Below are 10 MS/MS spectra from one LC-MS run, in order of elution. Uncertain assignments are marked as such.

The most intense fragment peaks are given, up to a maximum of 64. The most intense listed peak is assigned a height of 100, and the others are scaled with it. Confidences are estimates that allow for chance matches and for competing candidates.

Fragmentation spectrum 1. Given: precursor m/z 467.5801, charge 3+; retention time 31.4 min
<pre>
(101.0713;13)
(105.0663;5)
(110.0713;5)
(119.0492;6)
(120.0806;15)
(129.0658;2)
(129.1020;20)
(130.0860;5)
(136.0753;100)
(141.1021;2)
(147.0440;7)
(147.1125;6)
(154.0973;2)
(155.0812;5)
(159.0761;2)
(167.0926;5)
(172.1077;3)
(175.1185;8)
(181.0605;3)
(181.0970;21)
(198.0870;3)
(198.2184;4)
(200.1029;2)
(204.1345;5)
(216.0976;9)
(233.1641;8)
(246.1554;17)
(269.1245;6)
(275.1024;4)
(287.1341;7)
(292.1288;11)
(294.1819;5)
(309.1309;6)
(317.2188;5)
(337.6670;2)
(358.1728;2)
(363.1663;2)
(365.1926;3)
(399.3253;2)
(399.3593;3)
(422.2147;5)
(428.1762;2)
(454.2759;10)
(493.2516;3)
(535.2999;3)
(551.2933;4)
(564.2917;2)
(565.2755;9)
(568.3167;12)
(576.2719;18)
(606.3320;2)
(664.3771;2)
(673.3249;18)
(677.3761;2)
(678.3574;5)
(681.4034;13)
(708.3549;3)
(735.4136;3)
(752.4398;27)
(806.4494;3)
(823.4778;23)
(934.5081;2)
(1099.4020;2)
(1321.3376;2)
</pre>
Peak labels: y1 +K at 147.1125; y3 +H(cam)L at 454.2759; y4 +N at 568.3167; y5 +L at 681.4034; y6 +A at 752.4398; y7 +A at 823.4778; b2 +YQ at 292.1288; b3 +A at 363.1663; y1-18 at 129.1020; y1-17 at 130.0860; y4-17 at 551.2933; y5-17 at 664.3771; y6-17 at 735.4136; y7-17 at 806.4494; y8-17 at 934.5081; b2-17 at 275.1024; int AS at 159.0761; int QA-28 at 172.1077; int SQ-18 at 198.0870; int QA at 200.1029; int SQ at 216.0976; int QAS-18 at 269.1245; int QAS at 287.1341; int NH(cam) at 309.1309; int ASQA at 358.1728; int LNH(cam) at 422.2147; int ALNH(cam) at 493.2516; int LNH(cam)L at 535.2999; Imm-Q at 101.0713; Imm-H at 110.0713; Imm-Y at 136.0753
Peptide call: YQASQAALNH(cam)LK [toss-up]

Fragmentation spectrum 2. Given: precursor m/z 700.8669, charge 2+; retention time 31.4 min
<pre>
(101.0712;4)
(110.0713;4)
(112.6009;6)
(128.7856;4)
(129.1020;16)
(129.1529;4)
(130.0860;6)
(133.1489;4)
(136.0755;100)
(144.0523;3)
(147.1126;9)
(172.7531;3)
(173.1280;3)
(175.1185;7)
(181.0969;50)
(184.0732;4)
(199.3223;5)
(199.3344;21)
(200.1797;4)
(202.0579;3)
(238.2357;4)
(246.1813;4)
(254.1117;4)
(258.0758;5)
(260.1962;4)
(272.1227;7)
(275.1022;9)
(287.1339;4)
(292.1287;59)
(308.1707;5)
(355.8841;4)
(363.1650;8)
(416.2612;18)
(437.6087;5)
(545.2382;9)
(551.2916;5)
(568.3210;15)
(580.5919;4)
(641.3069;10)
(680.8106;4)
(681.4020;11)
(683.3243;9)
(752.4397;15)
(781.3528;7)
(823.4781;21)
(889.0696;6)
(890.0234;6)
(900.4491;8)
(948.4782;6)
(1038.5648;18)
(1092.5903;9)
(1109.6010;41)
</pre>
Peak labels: y1 +K at 147.1126; y2 +L at 260.1962; y4 +NH(cam) at 568.3210; y5 +L at 681.4020; y6 +A at 752.4397; y7 +A at 823.4781; y9 +SQ at 1038.5648; y10 +A at 1109.6010; b2 +YQ at 292.1287; b3 +A at 363.1650; y1-18 at 129.1020; y1-17 at 130.0860; y4-17 at 551.2916; b2-17 at 275.1022; int QAS at 287.1339; int H(cam)L at 308.1707; Imm-Q at 101.0712; Imm-H at 110.0713; Imm-Y at 136.0755
Peptide call: YQASQAALNH(cam)LK [likely]

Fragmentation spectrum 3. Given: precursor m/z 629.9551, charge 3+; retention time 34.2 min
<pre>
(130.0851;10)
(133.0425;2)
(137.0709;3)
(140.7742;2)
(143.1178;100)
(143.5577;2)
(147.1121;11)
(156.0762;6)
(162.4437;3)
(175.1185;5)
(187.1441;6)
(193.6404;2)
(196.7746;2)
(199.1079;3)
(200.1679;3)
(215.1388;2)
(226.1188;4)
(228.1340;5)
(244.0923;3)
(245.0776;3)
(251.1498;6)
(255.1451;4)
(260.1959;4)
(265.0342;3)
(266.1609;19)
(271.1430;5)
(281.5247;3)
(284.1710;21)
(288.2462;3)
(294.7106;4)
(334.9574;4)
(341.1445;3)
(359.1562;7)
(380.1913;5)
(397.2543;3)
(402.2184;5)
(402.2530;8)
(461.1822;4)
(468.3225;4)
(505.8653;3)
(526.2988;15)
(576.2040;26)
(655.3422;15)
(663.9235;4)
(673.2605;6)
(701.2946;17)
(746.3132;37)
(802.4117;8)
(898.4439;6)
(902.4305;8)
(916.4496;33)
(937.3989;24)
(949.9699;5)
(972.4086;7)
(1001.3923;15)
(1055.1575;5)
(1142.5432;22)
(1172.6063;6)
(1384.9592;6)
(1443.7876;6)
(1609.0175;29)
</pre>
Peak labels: y1 +K at 147.1121; y2 +H at 284.1710; y3 +I at 397.2543; y4 +E at 526.2988; y5 +E at 655.3422; y6 +F at 802.4117; y7 +N at 916.4496; y9 +PE at 1142.5432; b2 +(cam)-IG at 228.1340; b6 at 746.3132; b8 +PE at 972.4086; y1-17 at 130.0851; y2-18 at 266.1609; y7-18 at 898.4439; a1 at 143.1178; int EN at 244.0923; int IH at 251.1498; int PEN at 341.1445; int KDD at 359.1562; int EIH at 380.1913; int GC(cam)KD at 461.1822; Imm-C(cam) at 133.0425
Peptide call: (cam)-IGC(cam)KDDPENFEEIHK [likely]

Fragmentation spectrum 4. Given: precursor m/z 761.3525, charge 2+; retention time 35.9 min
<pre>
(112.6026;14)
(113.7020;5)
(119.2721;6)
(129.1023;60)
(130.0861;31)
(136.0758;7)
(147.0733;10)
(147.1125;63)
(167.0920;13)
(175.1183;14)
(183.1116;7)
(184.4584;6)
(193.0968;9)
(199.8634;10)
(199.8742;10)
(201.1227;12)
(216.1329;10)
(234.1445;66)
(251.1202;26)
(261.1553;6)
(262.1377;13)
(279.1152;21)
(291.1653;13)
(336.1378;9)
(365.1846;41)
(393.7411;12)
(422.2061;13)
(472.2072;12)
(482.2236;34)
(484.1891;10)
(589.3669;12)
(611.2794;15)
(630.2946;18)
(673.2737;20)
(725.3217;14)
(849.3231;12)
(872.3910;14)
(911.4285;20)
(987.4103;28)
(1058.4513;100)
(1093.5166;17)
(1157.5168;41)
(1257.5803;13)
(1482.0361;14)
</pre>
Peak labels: y1 +K at 147.1125; y2 +S at 234.1445; y3 +M at 365.1846; y8 at 911.4285; b2 +LS at 201.1227; b5 +ESH(cam) at 611.2794; b6 +N at 725.3217; b7 +F at 872.3910; b8 +D at 987.4103; b9 +A at 1058.4513; b10 +V at 1157.5168; y1-18 at 129.1023; y1-17 at 130.0861; y2-18 at 216.1329; b2-18 at 183.1116
Peptide call: LSESH(cam)NFDAVMSK [likely]; LSE(cam)SHNFDAVMSK [long shot]
The site of the modification is ambiguous.

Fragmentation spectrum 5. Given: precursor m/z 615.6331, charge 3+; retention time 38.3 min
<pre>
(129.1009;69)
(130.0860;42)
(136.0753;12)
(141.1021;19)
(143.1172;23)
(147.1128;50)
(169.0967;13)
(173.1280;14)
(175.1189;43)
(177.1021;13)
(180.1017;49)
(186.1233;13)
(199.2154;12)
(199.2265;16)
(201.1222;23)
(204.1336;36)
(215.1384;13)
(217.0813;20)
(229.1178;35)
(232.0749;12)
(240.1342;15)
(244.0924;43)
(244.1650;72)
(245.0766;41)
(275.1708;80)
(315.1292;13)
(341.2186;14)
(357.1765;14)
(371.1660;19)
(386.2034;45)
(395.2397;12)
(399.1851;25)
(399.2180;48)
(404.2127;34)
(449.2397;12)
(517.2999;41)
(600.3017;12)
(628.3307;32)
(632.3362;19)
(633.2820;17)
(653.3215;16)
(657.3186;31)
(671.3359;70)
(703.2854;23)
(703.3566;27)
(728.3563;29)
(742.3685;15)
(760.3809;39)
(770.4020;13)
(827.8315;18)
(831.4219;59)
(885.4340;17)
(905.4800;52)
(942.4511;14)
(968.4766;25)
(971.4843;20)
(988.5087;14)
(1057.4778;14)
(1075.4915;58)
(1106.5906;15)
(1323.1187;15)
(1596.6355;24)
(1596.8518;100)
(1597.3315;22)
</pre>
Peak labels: y1 +K at 147.1128; y3 +E(cam)A at 404.2127; y4 +L at 517.2999; y6 +DQ at 760.3809; y7 +A at 831.4219; y9 +DE at 1075.4915; b2 +LD at 229.1178; b5 +KEN at 600.3017; b6 +A at 671.3359; b7 +V at 770.4020; b8 +D at 885.4340; y1-18 at 129.1009; y1-17 at 130.0860; y3-18 at 386.2034; y5-17 at 628.3307; y6-18 at 742.3685; y8-18 at 942.4511; y9-18 at 1057.4778; b6-18 at 653.3215; a2 at 201.1222; int ENA at 315.1292; int DQL at 357.1765
Peptide call: LDKENAVDEADQLE(cam)AK [toss-up]

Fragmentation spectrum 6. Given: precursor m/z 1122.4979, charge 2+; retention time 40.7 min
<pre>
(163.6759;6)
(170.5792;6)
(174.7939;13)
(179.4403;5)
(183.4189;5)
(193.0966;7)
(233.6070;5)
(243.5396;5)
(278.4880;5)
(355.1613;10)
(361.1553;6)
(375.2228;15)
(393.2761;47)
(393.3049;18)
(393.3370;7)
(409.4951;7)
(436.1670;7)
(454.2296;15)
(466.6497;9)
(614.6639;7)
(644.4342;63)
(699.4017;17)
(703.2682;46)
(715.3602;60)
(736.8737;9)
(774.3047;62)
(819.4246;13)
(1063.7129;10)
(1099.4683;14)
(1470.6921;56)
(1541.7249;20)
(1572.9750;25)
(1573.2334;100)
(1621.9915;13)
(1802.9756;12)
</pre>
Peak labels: y3 +LDK at 375.2228; y6 +PNE at 715.3602; y13 at 1470.6921; y14 +A at 1541.7249; b5 at 703.2682; b6 +A at 774.3047; b9 +PID at 1099.4683; a1 at 193.0966; int PNEL at 454.2296
Peptide call: (cam)-YTEHDAPIDEEATPNELDK [long shot]; YTEH(cam)DAPIDEEATPNELDK [long shot]
The site of the modification is ambiguous.

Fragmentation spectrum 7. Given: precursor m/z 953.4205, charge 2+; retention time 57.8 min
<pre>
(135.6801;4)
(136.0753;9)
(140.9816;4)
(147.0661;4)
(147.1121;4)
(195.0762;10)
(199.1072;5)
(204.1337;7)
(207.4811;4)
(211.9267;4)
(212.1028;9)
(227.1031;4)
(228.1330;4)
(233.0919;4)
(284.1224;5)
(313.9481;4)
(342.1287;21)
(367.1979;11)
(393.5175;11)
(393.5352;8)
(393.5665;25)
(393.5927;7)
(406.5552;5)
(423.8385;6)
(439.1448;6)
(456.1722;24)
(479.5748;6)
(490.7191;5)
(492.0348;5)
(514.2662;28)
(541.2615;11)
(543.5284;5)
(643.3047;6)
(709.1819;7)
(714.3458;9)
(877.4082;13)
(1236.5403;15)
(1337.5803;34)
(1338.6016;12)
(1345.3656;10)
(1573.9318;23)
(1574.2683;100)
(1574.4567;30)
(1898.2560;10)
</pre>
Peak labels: -
Peptide call: unknown

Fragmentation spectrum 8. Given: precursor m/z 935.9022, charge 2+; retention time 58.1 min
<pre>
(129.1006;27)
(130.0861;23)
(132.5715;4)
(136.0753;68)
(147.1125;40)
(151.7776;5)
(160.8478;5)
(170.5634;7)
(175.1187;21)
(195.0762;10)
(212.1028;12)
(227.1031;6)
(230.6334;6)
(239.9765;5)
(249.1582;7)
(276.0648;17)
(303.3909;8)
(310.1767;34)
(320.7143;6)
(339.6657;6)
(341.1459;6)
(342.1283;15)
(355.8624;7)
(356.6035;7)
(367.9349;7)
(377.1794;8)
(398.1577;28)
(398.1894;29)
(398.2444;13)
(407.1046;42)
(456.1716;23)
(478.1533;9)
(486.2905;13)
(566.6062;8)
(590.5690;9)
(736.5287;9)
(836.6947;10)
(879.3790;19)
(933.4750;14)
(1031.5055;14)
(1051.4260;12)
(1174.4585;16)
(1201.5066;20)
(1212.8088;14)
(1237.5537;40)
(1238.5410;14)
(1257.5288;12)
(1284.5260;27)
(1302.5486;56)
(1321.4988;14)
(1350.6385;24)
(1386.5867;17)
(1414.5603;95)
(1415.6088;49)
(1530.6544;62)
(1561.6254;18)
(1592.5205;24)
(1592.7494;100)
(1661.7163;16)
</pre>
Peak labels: y1 +K at 147.1125; y2 +Y at 310.1767; y9 at 1201.5066; y10 +T at 1302.5486; y12 +DI at 1530.6544; b2 +NP at 212.1028; b3 +E at 341.1459; b4 +D at 456.1716; b9 at 1051.4260; b12 +YAE at 1414.5603; b13 +F at 1561.6254; y1-18 at 129.1006; y1-17 at 130.0861; y10-18 at 1284.5260; b2-17 at 195.0762; int PE at 227.1031; int PED at 342.1283; Imm-Y at 136.0753
Peptide call: NPEDITTEEYAEFYK with a sodium ion in place of a proton (+21.982 Da) (unlocalised) [very likely]

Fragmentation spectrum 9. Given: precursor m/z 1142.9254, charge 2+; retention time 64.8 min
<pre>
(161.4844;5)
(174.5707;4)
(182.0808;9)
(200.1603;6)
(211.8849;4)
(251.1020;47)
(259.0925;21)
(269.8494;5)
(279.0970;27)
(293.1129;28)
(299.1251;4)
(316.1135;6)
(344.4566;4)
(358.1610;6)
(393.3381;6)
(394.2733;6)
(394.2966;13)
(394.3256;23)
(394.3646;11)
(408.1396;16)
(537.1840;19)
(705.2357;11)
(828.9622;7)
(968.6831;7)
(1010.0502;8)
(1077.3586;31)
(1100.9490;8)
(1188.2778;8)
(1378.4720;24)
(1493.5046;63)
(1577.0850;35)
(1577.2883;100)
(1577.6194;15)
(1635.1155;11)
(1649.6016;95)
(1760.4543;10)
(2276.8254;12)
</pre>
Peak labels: y1 +Y at 182.0808; y6 at 705.2357; y10 at 1077.3586; y14 at 1493.5046; y16 +GV at 1649.6016; b2 +DY at 279.0970; b3 +E at 408.1396; b4 +E at 537.1840; y2-18 at 293.1129; a2 at 251.1020; int EE at 259.0925; int EGE at 316.1135; int EEV at 358.1610
Peptide call: DYEEVGVDSVDGEGEGEGEEY, carrying a sodium ion in place of a proton (+21.982 Da) at an undetermined site [toss-up]

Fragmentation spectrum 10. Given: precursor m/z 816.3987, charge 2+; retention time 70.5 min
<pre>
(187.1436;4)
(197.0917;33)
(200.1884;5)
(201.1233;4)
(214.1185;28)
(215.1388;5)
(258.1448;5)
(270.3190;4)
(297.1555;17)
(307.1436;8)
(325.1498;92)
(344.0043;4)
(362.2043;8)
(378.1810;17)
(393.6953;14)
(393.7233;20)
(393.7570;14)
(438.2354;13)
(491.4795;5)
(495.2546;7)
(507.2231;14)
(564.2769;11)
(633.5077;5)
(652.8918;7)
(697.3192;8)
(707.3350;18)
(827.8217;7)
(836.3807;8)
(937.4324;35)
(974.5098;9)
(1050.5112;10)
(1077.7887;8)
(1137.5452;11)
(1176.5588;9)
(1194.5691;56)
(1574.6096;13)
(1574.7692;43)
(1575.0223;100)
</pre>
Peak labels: y2 +C(cam)K at 307.1436; y3 +A at 378.1810; y4 +E at 507.2231; y6 +SI at 707.3350; y7 +E at 836.3807; y8 +T at 937.4324; y9 +L at 1050.5112; y10 +S at 1137.5452; y11 +G at 1194.5691; b2 +VN at 214.1185; b3 +Q(-nh3) at 325.1498; b4 +I at 438.2354; b5 +G at 495.2546; y11-18 at 1176.5588; b2-17 at 197.0917; b6-18 at 564.2769; a3 at 297.1555; int LT-28 at 187.1436; int SL at 201.1233; int LT at 215.1388; int IGS at 258.1448
Peptide call: VNQ(-nh3)IGSLTESIEAC(cam)K [toss-up]; VN(-nh3)QIGSLTESIEAC(cam)K [long shot]
The site of the modification is ambiguous.

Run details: Sample origin: Schistosoma mansoni. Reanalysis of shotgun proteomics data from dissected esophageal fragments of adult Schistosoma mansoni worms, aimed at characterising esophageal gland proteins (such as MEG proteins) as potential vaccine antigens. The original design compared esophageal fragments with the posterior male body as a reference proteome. enzyme=trypsin. Measured on Q Exactive HF.